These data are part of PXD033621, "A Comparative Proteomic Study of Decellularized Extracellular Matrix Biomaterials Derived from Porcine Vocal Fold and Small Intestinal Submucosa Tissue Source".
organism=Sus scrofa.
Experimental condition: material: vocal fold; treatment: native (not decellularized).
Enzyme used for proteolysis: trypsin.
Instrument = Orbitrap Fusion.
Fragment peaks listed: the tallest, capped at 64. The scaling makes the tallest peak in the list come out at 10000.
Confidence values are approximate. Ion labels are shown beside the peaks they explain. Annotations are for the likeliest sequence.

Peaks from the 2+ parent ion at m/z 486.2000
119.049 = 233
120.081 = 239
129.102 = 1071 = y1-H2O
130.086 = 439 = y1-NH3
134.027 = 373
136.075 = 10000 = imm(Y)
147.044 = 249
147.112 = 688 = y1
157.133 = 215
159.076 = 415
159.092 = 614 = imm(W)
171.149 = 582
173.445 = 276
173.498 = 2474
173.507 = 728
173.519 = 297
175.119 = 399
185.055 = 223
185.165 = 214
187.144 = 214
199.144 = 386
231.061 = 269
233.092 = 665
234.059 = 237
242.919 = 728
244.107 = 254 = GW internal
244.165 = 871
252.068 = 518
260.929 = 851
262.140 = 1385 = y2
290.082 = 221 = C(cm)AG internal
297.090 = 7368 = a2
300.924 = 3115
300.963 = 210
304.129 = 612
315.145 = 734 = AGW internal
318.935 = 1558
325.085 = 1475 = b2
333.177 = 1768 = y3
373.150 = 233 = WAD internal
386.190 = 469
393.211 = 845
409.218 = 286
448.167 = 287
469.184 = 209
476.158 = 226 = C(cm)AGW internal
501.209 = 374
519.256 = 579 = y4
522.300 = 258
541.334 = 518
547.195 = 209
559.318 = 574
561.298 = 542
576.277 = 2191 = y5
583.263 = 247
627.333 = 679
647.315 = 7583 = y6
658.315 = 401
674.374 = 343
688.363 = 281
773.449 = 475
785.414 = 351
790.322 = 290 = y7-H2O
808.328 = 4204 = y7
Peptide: YC(cm)AGWADK
Confidence in the match: high
Theoretical neutral mass: 970.3855 Da
Bond coverage: 7 of 7
Order not fixed by the main ion series: none